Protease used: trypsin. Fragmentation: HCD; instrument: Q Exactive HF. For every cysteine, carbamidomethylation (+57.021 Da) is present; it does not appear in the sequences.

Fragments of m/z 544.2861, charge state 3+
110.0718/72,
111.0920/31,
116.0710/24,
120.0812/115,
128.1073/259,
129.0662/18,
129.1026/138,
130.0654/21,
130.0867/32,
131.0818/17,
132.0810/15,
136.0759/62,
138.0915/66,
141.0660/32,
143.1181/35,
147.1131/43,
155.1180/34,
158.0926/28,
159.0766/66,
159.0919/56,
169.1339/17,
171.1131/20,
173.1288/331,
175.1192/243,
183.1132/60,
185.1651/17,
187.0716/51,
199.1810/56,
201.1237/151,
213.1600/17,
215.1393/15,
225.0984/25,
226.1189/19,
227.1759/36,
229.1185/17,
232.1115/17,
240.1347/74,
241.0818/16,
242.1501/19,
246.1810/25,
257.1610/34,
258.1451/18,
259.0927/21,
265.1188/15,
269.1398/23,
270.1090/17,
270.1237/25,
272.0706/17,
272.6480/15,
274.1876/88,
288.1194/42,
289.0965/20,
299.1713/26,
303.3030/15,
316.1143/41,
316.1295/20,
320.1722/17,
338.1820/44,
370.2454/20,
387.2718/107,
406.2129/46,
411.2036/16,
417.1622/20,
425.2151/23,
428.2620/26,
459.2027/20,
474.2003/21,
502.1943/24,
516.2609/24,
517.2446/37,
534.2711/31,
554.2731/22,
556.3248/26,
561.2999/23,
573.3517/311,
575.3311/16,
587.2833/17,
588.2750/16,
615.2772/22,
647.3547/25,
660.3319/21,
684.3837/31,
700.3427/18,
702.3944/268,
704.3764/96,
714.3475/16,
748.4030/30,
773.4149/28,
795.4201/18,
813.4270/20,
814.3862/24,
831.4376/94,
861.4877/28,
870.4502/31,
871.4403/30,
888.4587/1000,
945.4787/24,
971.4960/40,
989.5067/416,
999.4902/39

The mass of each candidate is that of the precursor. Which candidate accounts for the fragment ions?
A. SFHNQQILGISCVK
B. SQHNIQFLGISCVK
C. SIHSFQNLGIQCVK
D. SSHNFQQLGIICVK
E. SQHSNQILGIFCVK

C, which is SIHSFQNLGIQCVK. A count of matched b and y ions gives 3 for A, 3 for B, 11 for C, 3 for D and 3 for E.

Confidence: 99%
Peak identities: [(110.0718, "imm(H)"), (120.0812, "imm(F)"), (129.1026, "y1-H2O"), (130.0867, "y1-NH3"), (147.1131, "y1"), (173.1288, "a2"), (183.1132, "b2-H2O"), (201.1237, "b2"), (246.1810, "y2"), (299.1713, "int GIQ"), (320.1722, "b3-H2O"), (338.1820, "b3"), (406.2129, "y3"), (425.2151, "b4"), (459.2027, "int GIQC"), (516.2609, "y4-H2O"), (517.2446, "y4-NH3"), (534.2711, "y4"), (554.2731, "b5-H2O"), (647.3547, "y5"), (700.3427, "b6"), (704.3764, "y6"), (814.3862, "b7")]
Likely also present: VTGEEWLVR, charge 2, m/z 544.79; its peaks: y1 175.1192, b3 258.1451, y2 274.1876, y3 387.2718, y4 573.3517, y5 702.3944, y6 831.4376, y7 888.4587, y8 989.5067